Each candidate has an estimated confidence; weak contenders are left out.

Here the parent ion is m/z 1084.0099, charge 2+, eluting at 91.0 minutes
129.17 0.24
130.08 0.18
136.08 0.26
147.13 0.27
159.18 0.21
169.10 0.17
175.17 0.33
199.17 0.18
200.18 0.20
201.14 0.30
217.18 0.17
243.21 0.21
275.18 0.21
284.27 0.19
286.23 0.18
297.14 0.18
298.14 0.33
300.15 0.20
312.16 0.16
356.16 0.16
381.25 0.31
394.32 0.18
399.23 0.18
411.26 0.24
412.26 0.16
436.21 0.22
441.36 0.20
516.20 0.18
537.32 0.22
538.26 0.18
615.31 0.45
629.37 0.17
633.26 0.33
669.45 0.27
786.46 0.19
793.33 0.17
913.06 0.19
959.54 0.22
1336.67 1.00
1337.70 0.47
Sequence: VTDTDTVVPEQSC[Carbamidomethyl]LWGFGR
Chance of being right: 90%
Other possibilities: -
Modified residues: carbamidomethylation on C13; Elemental formula: C94H143N25O32S; Calculated mass: 2166.0052 Da; Matched intensity: 39%; Bond coverage: 5 of 18; Protein: Polyketide synthase (pks, Q3L885); Position in protein: 1095-1113; Protein's organism: Mycolicibacterium smegmatis
Annotation:
129.17 0.24 (none)
130.08 0.18 (none)
136.08 0.26 (none)
147.13 0.27 (none)
159.18 0.21 (imm(W))
169.10 0.17 (none)
175.17 0.33 (y1)
199.17 0.18 (none)
200.18 0.20 (none)
201.14 0.30 (b2)
217.18 0.17 (none)
243.21 0.21 (none)
275.18 0.21 (none)
284.27 0.19 (none)
286.23 0.18 (none)
297.14 0.18 (none)
298.14 0.33 (b3-H2O)
300.15 0.20 (none)
312.16 0.16 (none)
356.16 0.16 (none)
381.25 0.31 (none)
394.32 0.18 (none)
399.23 0.18 (b4-H2O)
411.26 0.24 (none)
412.26 0.16 (none)
436.21 0.22 (y4)
441.36 0.20 (none)
516.20 0.18 (none)
537.32 0.22 (none)
538.26 0.18 (none)
615.31 0.45 (b6-H2O)
629.37 0.17 (none)
633.26 0.33 (b6)
669.45 0.27 (none)
786.46 0.19 (none)
793.33 0.17 (none)
913.06 0.19 (none)
959.54 0.22 (none)
1336.67 1.00 (y11)
1337.70 0.47 (y11 13C)

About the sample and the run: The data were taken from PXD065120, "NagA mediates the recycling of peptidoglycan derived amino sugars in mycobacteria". The sample analysed here came from Mycolicibacterium smegmatis. Recorded for this sample: material: whole cells; medium: Middlebrook 7H9; time: mid-exponential phase (OD600 0.8); genotype: wild type. For digestion, trypsin was used. Measurements were performed with Orbitrap Fusion as the instrument. Fragments were measured at unit resolution, so match them within 0.5 m/z.